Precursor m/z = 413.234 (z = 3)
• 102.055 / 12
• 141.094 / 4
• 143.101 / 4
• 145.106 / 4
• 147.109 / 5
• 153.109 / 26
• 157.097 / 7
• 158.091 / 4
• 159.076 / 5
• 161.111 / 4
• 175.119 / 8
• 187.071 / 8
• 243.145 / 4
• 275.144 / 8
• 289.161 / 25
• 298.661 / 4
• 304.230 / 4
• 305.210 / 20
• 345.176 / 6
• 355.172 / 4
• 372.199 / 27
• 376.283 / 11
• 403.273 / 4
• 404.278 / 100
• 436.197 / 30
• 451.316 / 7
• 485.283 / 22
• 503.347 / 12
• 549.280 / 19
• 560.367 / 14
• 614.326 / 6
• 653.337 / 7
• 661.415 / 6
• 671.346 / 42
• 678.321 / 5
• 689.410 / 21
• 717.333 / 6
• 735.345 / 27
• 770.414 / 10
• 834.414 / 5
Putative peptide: [iTRAQ8plex]-VVGELM[Oxidation]GGR
Assignment confidence: 99%
Mods: an iTRAQ 8-plex tag on the N-terminus and oxidation on M6 | Calculated monoisotopic mass: 1236.6803 Da | Precursor neutral mass: 1236.680 Da
Fragment annotation: [(404.278, "b1"), (671.346, "y7-CH4SO"), (436.197, "y4"), (372.199, "y4-CH4SO"), (735.345, "y7"), (289.161, "y3"), (485.283, "y5-CH4SO"), (689.410, "b4"), (305.210, "whole tag"), (549.280, "y5"), (560.367, "b3"), (503.347, "b2"), (102.055, "imm. E"), (376.283, "a1"), (770.414, "y8-CH4SO"), (187.071, "int GE"), (275.144, "y5(2+)"), (175.119, "y1"), (157.097, "int VG"), (614.326, "y6-CH4SO"), (661.415, "a4"), (717.333, "y7-H2O"), (678.321, "y6"), (159.076, "int GE-CO"), (834.414, "y8"), (243.145, "y5-CH4SO(2+)"), (158.091, "y1-NH3")]

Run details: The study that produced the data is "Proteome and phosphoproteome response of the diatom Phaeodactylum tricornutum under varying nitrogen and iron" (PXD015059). Sampled organism(s): Phaeodactylum tricornutum. Recorded for this sample: material: cells. Proteins were digested with trypsin. Measured on LTQ Orbitrap Velos.